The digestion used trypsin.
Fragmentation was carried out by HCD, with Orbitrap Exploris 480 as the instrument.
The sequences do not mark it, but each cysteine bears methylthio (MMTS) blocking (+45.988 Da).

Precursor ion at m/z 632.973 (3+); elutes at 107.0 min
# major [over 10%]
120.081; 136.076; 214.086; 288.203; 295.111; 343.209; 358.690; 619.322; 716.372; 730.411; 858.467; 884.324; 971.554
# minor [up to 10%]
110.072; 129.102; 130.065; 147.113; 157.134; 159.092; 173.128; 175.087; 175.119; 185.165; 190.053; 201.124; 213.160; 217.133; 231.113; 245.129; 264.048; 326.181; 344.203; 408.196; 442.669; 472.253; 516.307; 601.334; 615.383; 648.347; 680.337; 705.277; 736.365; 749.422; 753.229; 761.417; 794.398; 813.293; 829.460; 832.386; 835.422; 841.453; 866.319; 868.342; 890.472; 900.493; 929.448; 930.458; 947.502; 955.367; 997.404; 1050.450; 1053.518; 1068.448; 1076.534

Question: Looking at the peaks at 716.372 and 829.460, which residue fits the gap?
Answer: The separation is 113.088, consistent with leucine or isoleucine (L/I) at residue mass 113.084.

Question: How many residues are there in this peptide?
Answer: Number of residues: 18.

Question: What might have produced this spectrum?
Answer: LSYCGGGEALAIPFEPAR
Conf.: very high

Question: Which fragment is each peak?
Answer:
  120.081 imm(F)
  136.076 imm(Y)
  173.128 a2
  175.119 y1
  201.124 b2
  217.133 int(PF-CO)
  245.129 int(PF)
  264.048 int(CGG)
  326.181 y3-NH3
  343.209 y3
  358.690 y6^2+
  472.253 y4
  619.322 y5
  716.372 y6
  813.293 b8
  829.460 y7
  866.319 b9-H2O
  884.324 b9
  900.493 y8
  997.404 b10
  1050.450 b11-H2O
  1068.448 b11